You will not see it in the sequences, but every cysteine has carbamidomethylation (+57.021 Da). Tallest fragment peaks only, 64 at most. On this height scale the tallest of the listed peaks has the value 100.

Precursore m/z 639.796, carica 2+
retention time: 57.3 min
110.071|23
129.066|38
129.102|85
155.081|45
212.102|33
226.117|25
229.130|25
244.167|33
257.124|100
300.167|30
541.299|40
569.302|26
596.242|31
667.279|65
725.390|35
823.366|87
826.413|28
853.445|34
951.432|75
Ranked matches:
1) GAAGAGAGVAANS(ph)PK (confident)
Formula: C49H84N17O21P | Theoretical neutral mass: 1277.5765 Da | Explained intensity: 74% | Backbone bonds with an ion: 7 of 14 | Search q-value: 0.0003 | Source protein: Uncharacterized protein (CELE_F36H12.4, O76717) | Residues: 28-42 | Measured neutral mass: 1277.577 Da
Ion assignments:
b2: 129.07
y1-18: 129.10
a4: 229.13
y2: 244.17
b4: 257.12
y6-98: 569.30
y5: 596.24
y6: 667.28
y8-98: 725.39
y8: 823.37
y10-98: 853.45
y10: 951.43

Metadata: Species of origin: Caenorhabditis elegans. The study asks how C. elegans encodes a learned salt concentration, and seeks neuronal targets of the kinase PKC-1. Neuron-specific proteins were biotinylated by pan-neuronal TurboID and enriched with streptavidin. Total and phosphopeptide profiles were then compared between pkc-1 loss-of-function mutants and worms expressing gain-of-function pkc-1 pan-neuronally, in triplicate. Sample conditions: material: whole animals, neuronal proteins labelled by TurboID; genotype: pan-neuronal pkc-1(A160E) gain of function; pan-neuronal TurboID; time: young adult; extract: streptavidin-enriched proteins, phosphopeptides. Peptides were generated by digestion with trypsin. MS instrument: Q Exactive HF | fragmentation: HCD.